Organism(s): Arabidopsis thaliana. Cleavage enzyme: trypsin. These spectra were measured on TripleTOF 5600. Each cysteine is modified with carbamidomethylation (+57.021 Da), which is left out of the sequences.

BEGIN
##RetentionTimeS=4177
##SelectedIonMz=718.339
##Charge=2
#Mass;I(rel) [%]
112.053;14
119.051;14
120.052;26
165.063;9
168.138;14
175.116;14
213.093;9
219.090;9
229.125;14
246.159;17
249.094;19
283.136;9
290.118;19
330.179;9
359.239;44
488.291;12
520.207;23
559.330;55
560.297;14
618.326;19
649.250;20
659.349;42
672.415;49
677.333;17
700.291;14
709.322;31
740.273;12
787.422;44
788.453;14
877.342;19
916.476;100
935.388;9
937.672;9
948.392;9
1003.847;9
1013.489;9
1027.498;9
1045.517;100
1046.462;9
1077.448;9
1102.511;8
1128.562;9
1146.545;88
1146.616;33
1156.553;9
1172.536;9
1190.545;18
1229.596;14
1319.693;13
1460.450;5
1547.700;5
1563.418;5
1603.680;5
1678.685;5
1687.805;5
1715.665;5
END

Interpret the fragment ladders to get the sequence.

The neutral mass calculated from the precursor m/z 718.339 and charge 2+ is 1434.663 Da.

Beginning at water plus a proton (19.018), read the y ions from the C-terminus:
y1 175.116: +156.098 = R
y2 246.159: +71.043 = A
y3 359.239: +113.080 = L/I
y4 488.291: +129.052 = E
y5 559.330: +71.039 = A
y6 672.415: +113.085 = L/I
y7 787.422: +115.007 = D
y8 916.476: +129.054 = E
y9 1045.517: +129.041 = E
What remains between the final y ion and the whole peptide (MH+)? 390.15 = residues left unassigned

b series, N-terminal residue first, counted from a proton (1.007):
b? 290.118: +289.111 = residues left unassigned
b? 520.207: +230.089 = a gap, perhaps E + T, or M + V
b? 649.250: +129.043 = E
b? 948.392: +299.142 = residues left unassigned
b? 1077.448: +129.056 = E
b? 1190.545: +113.097 = L/I
End of the b ladder to MH+ - H2O: 227.12 = a gap, perhaps L/I + N, or Q + V

The complement of y 1045.517 lies 101.04 from b 290.118: T

Result: <289.111>TEEDLAELAR, incomplete where a mass is shown. I and L are not distinguished.

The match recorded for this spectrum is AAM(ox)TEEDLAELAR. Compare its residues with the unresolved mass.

289.111 = AAM(ox) (calculated 289.110)
Peptide mass: 1434.666 Da (calculated).

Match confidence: 0.99
Annotation: [(175.116, "y1"), (229.125, "y2-NH3"), (246.159, "y2"), (290.118, "b3"), (359.239, "y3"), (488.291, "y4"), (520.207, "b5"), (559.330, "y5"), (649.250, "b6"), (672.415, "y6"), (709.322, "precursor-H2O++"), (787.422, "y7"), (916.476, "y8"), (948.392, "b9"), (1027.498, "y9-H2O"), (1045.517, "y9"), (1077.448, "b10"), (1128.562, "y10-H2O"), (1146.545, "y10"), (1172.536, "b11-H2O"), (1190.545, "b11"), (1229.596, "y11-CH4SO")]